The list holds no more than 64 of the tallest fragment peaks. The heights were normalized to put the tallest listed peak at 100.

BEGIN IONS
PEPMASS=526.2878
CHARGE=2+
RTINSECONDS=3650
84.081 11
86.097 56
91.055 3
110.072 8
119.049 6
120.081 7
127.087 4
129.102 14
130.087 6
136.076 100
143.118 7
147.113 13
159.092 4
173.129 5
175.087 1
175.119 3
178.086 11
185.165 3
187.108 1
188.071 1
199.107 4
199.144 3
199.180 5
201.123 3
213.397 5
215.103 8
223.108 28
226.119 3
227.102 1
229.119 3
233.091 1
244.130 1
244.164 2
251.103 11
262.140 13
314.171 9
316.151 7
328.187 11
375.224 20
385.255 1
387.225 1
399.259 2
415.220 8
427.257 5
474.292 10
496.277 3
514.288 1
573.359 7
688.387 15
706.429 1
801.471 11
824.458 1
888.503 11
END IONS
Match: YSIDVVLDK 0.99
PTMs: none; Formula: C48H78N10O16; Error: +1.3 ppm; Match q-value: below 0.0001; Protein's organism: Dreissena polymorpha; Neutral mass: 1050.561 Da; Stretches of unproven order: none
Assigned peaks: y1+ 147.113 | y2+ 262.140 | y3+ 375.224 | y4+ 474.292 | y5+ 573.359 | y6+ 688.387 | y7+ 801.471 | y8+ 888.503 | b2+ 251.103 | y1-H2O+ 129.102 | y1-NH3+ 130.087 | y2-H2O+ 244.130 | b2-H2O+ 233.091 | a2+ 223.108 | internal-SI-CO 173.129 | internal-DV-CO 187.108 | internal-VV 199.144 | internal-SI 201.123 | internal-DV 215.103 | internal-ID 229.119 | internal-DVV 314.171 | internal-SID 316.151 | internal-IDV 328.187 | internal-SIDV 415.220 | internal-IDVV 427.257 | Imm-K-NH3 84.081 | Imm-L/I 86.097 | Imm-Y 136.076

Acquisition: The sample was obtained from Dreissena polymorpha. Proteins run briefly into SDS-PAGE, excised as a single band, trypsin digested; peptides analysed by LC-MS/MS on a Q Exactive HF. Cleavage enzyme: trypsin.